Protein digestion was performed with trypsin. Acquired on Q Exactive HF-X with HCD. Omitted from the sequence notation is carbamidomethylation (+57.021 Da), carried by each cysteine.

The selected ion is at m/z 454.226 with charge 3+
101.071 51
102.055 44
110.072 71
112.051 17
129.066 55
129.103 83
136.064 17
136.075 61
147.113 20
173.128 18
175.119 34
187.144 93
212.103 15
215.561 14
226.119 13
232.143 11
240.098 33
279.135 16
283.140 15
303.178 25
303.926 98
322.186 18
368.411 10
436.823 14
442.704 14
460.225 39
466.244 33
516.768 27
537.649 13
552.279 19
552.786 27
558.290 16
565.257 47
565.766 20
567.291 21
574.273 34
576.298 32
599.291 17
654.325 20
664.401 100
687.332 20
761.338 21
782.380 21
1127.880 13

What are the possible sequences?
1. EQALHQSTYQR: 0.99

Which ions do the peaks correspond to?
101.071 immonium Q
102.055 a1
110.072 immonium H
136.075 immonium Y
175.119 y1
240.098 b2-H2O
303.178 y2
322.186 internal ALH
460.225 y7^2
466.244 y3
516.768 y8^2
552.279 y9^2
567.291 y4
654.325 y5
782.380 y6

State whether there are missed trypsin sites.
None were missed.

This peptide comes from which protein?
Solute carrier family 7 member 14 (Slc7a14, Q8BXR1), residues 685 to 695.